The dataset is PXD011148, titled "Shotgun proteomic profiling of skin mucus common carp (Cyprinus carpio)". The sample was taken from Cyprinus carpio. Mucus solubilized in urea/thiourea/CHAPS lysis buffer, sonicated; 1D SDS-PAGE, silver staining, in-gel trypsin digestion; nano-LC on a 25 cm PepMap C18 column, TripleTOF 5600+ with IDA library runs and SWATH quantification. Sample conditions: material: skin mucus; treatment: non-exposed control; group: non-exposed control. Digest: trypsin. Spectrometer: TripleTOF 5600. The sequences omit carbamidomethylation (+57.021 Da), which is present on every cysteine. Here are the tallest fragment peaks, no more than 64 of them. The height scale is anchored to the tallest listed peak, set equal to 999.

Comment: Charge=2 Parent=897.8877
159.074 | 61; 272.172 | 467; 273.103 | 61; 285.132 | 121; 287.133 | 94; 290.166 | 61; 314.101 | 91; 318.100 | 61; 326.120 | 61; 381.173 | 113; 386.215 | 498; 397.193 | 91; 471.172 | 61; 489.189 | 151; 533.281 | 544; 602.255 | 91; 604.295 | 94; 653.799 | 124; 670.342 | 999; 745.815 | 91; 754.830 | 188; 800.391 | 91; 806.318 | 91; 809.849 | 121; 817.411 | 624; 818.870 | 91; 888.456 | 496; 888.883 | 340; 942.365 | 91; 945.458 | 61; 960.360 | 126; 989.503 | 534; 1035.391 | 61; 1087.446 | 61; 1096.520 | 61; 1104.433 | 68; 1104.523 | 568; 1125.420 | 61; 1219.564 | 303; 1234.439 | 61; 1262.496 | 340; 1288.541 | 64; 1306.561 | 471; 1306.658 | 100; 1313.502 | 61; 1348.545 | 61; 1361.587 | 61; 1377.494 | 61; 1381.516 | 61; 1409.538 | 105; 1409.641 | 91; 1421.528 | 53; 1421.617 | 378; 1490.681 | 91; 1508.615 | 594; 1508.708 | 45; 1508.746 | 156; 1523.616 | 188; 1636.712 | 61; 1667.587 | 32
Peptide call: TGQSDSDDTAFHFNPR
Reliability: 0.99
Formula: C75H107N23O29
Monoisotopic mass: 1793.7605 Da
Precursor mass error: +0.2 ppm
Cleavages seen: 13 of 15
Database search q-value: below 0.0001
Precursor neutral mass: 1793.761 Da
Matched peaks:
b2	159.074
y2	272.172
FH internal	285.132
b3	287.133
y3	386.215
b5	489.189
y4	533.281
y11(2+)	653.799
y5	670.342
y13-18(2+)	745.815
y13(2+)	754.830
y6-17	800.391
y14-18(2+)	809.849
y6	817.411
y7	888.456
p-18(2+)	888.883
b10-18	960.360
y8	989.503
y9	1104.523
b11	1125.420
y10	1219.564
b12	1262.496
y11	1306.561
b13	1409.538
y12	1421.617
y13	1508.615
b14	1523.616
y14	1636.712